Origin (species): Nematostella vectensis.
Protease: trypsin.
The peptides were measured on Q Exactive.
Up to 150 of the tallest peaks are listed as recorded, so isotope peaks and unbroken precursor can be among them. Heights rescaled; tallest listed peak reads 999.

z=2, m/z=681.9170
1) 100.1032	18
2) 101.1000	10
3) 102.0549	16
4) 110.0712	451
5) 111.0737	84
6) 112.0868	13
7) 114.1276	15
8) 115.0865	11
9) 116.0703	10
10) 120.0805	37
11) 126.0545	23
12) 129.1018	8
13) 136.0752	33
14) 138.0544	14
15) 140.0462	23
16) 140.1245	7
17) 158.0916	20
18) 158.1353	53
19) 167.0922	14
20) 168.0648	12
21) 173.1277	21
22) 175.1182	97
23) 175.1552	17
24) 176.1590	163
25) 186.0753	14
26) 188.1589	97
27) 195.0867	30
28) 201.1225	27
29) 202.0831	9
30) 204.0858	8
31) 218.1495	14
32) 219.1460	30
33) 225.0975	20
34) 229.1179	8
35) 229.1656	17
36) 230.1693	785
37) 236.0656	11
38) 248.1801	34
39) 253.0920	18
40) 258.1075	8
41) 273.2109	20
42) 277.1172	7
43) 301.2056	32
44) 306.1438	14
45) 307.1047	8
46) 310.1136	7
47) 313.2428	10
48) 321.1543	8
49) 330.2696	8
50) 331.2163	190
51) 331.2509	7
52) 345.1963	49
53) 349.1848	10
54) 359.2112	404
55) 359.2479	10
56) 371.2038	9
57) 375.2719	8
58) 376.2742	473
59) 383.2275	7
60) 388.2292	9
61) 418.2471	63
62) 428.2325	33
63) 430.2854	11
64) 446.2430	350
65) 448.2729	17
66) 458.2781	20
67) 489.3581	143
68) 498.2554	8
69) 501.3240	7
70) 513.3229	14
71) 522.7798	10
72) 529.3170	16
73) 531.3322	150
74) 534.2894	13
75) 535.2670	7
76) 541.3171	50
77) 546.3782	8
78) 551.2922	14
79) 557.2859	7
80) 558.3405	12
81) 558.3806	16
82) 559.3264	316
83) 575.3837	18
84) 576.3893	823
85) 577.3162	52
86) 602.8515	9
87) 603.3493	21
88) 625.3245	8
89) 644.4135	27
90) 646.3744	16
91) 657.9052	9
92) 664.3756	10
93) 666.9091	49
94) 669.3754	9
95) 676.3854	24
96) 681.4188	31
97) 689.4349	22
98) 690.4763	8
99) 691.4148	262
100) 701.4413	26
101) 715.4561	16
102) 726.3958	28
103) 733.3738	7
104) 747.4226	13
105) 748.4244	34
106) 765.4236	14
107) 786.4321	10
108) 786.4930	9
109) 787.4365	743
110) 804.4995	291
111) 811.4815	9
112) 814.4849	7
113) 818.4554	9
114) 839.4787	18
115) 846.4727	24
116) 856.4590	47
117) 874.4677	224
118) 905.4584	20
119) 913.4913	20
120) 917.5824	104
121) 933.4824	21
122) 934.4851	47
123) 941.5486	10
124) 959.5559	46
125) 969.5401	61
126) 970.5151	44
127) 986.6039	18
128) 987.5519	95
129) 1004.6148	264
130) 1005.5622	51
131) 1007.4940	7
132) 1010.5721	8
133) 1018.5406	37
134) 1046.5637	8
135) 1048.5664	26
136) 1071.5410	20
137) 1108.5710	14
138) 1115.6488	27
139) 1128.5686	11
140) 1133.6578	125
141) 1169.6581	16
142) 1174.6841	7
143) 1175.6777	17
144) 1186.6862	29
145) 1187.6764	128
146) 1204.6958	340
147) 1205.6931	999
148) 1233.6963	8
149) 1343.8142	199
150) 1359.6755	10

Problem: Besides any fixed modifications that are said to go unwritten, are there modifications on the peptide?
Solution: Yes. Present: a TMT 6/10/11-plex tag on the N-terminus and a TMT 6/10/11-plex tag on K8.

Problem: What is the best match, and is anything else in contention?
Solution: [TMT6plex]-ESILDSLK[TMT6plex]
Probability correct: 0.99

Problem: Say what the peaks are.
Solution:
ion	m/z
y1	376.2742
y2	489.3581
y3	576.3893
y4	691.4148
y5	804.4995
y6	917.5824
y7	1004.6148
b1	359.2112
b2	446.2430
b3	559.3264
b5	787.4365
b6	874.4677
b7	987.5519
y1-NH3	359.2479
y3-H2O	558.3806
y5-H2O	786.4930
y7-H2O	986.6039
b2-H2O	428.2325
b3-H2O	541.3171
b6-H2O	856.4590
b7-H2O	969.5401
a1	331.2163
a2	418.2471
a3	531.3322
a6	846.4727
a7	959.5559
SI-CO internal	173.1277
SI internal	201.1225
LD internal	229.1179
imm E	102.0549
cleaved tag	230.1693

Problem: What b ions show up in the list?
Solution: b1, b2, b3, b5, b6 and b7.

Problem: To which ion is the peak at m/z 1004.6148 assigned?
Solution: The ion at m/z 1004.6148 is y7, corresponding to the last 7 residues (SILDSLK), charge 1+.

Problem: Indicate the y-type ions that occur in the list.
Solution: y1, y2, y3, y4, y5, y6 and y7.

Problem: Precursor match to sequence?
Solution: m/z calculated: 681.9159. Resulting error: +1.7 ppm.